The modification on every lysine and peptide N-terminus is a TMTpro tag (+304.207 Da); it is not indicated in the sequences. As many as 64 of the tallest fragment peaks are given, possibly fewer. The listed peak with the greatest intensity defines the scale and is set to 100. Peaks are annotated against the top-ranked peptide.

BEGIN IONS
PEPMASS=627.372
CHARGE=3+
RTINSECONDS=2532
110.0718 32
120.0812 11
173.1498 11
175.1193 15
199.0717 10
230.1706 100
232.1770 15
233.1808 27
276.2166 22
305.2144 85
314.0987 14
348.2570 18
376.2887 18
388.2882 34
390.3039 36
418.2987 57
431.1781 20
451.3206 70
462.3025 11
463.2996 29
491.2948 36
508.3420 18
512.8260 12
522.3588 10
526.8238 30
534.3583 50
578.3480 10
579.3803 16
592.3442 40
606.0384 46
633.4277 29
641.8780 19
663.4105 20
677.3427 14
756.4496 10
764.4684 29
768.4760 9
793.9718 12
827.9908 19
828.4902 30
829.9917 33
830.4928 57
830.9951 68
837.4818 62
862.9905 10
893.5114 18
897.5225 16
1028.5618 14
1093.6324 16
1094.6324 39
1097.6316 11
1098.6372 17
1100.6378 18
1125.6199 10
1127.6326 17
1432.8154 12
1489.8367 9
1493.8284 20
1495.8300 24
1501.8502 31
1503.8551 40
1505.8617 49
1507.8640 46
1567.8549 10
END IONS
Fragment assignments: 451.3206 [y1+] | 491.2948 [b1+] | 462.3025 [b2++] | 526.8238 [b3++] | 592.3442 [b4++] | 641.8780 [b5++] | 534.3583 [y2-CH4SO+] | 633.4277 [y3-CH4SO+] | 764.4684 [y4-CH4SO+] | 893.5114 [y5-CH4SO+] | 463.2996 [a1+] | 606.0384 [parent-CH4SO+++] | 305.2144 [intact tag]
Best candidate: WKEMVM(ox)K
Match probability: 0.90
PTMs: oxidation on M6
Molecular formula: C67[13C]21H145N13[15N]6O20S2
Calculated mass: 1879.0881 Da
Share of listed intensity explained: 28%
Protein: Inorganic pyrophosphatase 2, mitochondrial (Ppa2, Q91VM9)
Protein positions: 270-276
Precursor neutral mass: 1879.094 Da
Order taken from the database: none

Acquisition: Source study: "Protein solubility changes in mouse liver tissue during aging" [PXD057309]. Organism(s): Mus musculus. The study examines how protein solubility changes in mouse liver with age, profiling soluble and insoluble (insolubilome) protein fractions. Liver tissue fractions from mice of different ages were TMT 18-plex labelled, pooled and fractionated, so each run holds all conditions. The enzyme used for digestion was trypsin. Spectra were acquired by HCD fragmentation; the instrument was Orbitrap Exploris 480.